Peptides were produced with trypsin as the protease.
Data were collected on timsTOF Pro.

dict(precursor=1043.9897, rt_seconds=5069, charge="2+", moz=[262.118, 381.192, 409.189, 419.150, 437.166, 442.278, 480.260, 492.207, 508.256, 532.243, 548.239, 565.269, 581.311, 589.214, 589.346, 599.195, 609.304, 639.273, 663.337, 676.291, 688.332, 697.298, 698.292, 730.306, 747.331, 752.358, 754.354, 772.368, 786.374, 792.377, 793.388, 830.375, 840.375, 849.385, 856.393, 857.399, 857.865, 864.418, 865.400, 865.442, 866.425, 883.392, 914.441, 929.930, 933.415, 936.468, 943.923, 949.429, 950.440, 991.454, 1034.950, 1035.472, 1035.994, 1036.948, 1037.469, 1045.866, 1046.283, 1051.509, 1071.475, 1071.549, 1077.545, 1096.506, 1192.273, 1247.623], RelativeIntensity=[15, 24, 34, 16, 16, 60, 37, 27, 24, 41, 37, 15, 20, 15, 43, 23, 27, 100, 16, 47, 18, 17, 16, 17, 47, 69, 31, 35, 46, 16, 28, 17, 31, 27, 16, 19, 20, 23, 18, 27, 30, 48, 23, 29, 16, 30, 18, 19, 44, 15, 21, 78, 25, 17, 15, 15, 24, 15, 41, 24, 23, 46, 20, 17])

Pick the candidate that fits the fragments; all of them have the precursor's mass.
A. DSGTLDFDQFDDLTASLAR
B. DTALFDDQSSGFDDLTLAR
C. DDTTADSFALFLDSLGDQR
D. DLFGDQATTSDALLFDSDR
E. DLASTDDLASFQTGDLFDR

Which one? D, DLFGDQATTSDALLFDSDR. b and y ions matched: 1 for A, 0 for B, 1 for C, 12 for D and 1 for E.

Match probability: 0.99
Assigned peaks:
y4: 492.207
y5: 639.273
y6: 752.358
y7: 865.442
y8: 936.468
y9: 1051.509
y16^2: 856.393
y17^2: 929.930
b5: 548.239
b6: 676.291
b7: 747.331
b9: 949.429
b7-17: 730.306
b8-18: 830.375
prec-17^2: 1035.472
Likely co-fragmented peptide: GFGFVTYEDTSSVEDFMR (2+, m/z 1043.96): b3 262.118, b4 409.189, b5 508.256, b6 609.304, y5 697.298, b7 772.368, y9 1071.475